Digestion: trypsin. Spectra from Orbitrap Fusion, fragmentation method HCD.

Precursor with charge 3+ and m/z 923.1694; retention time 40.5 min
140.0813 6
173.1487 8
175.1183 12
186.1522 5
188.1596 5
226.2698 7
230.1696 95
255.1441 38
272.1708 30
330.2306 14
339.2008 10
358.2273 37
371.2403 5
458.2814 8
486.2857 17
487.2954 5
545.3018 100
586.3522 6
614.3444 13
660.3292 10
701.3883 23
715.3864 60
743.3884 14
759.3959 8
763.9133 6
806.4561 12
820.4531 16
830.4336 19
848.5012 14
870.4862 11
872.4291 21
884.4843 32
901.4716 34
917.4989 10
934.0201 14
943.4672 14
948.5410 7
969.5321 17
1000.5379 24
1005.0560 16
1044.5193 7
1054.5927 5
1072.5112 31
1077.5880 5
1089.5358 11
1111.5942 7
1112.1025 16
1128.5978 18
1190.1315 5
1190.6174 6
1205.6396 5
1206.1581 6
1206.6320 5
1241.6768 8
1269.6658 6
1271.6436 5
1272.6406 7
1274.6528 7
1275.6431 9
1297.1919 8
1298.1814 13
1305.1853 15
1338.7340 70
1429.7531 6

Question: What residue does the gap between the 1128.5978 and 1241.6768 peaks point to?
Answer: The separation is 113.0790, consistent with leucine or isoleucine (L/I) at residue mass 113.0841.

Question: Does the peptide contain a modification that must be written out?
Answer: Yes. What should be reported: a TMT 6/10/11-plex tag on the N-terminus and a TMT 6/10/11-plex tag on K8.

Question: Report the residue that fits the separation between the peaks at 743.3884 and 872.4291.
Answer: The difference is 129.0407, which corresponds to glutamate (E), residue mass 129.0426.

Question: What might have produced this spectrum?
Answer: [TMT6plex]-QQQEEAEK[TMT6plex]PLQVAAVDSSVPR (almost certain)

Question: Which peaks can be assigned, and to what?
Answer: y1 at 175.12, y2 at 272.17, y3 at 371.24, y5 at 545.30, y6 at 660.33, y7 at 759.40, y8 at 830.43, y9 at 901.47, y10 at 1000.54, y11 at 1128.60, y12 at 1241.68, y13 at 1338.73, y14(2+) at 848.50, y16(2+) at 948.54, y18(2+) at 1077.59, y20(2+) at 1205.64, b1 at 358.23, b2 at 486.29, b3 at 614.34, b4 at 743.39, b5 at 872.43, b6 at 943.47, b7 at 1072.51, b8 at 1429.75, b8(2+) at 715.39, b9(2+) at 763.91, b10(2+) at 820.45, b11(2+) at 884.48, b12(2+) at 934.02, b13(2+) at 969.53, b14(2+) at 1005.06, b15(2+) at 1054.59, b16(2+) at 1112.10, b20(2+) at 1297.19, y2-NH3 at 255.14, b18-H2O(2+) at 1190.13, b18-NH3(2+) at 1190.62, a1 at 330.23, a3 at 586.35, a7 at 1044.52, precursor-NH3(3+) at 917.50, int. PLQ at 339.20, intact tag at 230.17

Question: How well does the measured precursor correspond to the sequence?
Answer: With a calculated m/z of 923.1712, the error comes to -1.9 ppm.